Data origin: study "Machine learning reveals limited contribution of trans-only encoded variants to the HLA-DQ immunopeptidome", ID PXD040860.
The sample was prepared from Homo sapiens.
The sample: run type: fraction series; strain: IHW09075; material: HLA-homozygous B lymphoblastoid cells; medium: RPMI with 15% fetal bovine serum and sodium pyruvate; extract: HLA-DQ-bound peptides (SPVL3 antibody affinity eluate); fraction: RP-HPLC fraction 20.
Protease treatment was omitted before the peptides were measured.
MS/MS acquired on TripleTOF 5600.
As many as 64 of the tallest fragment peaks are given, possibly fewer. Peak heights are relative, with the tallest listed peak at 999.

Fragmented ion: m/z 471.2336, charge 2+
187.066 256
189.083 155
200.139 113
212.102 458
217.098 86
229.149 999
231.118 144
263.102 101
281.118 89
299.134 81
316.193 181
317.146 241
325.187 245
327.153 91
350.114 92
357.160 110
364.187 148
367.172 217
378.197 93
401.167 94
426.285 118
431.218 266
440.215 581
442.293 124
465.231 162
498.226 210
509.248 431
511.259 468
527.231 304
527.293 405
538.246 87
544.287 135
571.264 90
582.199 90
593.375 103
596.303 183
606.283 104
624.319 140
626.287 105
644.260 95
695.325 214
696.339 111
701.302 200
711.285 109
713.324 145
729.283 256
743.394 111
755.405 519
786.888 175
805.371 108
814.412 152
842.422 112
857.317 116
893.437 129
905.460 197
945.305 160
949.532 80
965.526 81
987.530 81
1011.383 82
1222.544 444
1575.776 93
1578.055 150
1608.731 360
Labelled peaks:
m/z 316.193: y(3)
m/z 325.187: internal PNI
m/z 431.218: y(4)
m/z 440.215: internal PNID
m/z 511.259: b(5)
m/z 544.287: y(5)
m/z 626.287: b(6)
m/z 695.325: b(7)-H2O
m/z 696.339: b(7)-H2O M+1
m/z 713.324: b(7)
m/z 755.405: y(7)
Potential peptides:
- GEPNIDSPL, 99%
Mods: none | Formula: C40H64N10O16 | Monoisotopic mass: 940.4502 Da | Precursor mass error: +2.6 ppm | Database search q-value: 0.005 | From protein: Ubiquitin-conjugating enzyme E2 C (UBE2C, O00762) | Position in protein: 140-148 | Species: Homo sapiens